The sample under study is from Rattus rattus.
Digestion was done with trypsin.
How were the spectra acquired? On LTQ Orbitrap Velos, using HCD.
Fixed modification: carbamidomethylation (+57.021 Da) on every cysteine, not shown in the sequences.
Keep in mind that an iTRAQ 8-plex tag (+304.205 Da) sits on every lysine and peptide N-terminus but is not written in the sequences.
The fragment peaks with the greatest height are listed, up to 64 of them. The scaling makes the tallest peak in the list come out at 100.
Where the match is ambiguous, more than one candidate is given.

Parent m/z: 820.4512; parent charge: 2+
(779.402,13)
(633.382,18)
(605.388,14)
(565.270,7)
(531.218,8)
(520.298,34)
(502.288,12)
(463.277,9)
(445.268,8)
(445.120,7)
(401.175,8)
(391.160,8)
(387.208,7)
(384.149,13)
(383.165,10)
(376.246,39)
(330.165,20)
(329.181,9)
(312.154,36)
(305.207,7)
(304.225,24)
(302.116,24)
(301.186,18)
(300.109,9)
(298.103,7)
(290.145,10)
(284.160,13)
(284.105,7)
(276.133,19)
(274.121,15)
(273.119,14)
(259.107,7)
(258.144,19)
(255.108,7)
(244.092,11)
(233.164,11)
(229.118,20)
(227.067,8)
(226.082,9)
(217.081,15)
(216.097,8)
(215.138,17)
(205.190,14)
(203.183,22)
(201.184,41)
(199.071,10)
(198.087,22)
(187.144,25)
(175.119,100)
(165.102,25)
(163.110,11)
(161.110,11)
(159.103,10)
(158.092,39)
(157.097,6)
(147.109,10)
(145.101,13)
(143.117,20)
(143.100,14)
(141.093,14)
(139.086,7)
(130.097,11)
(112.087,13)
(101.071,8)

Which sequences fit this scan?
ASGIIDTLFQDR [very high, 99%]

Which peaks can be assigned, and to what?
101.071 Q immonium
112.087 R-NH3 immonium
158.092 y1-NH3
175.119 y1
258.144 SGI internal
273.119 y2-NH3
290.145 y2
305.207 tag ion
312.154 IDT-H2O internal
330.165 IDT internal
376.246 b1
391.160 FQD internal
401.175 y3-NH3
445.268 b2-H2O
463.277 b2
502.288 b3-H2O
520.298 b3
565.270 y4
605.388 a4
633.382 b4
779.402 y6

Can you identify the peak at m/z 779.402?
m/z 779.402 corresponds to y6, i.e. the last 6 residues (TLFQDR), charge 1+.

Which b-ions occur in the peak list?
b1, b2, b3 and b4.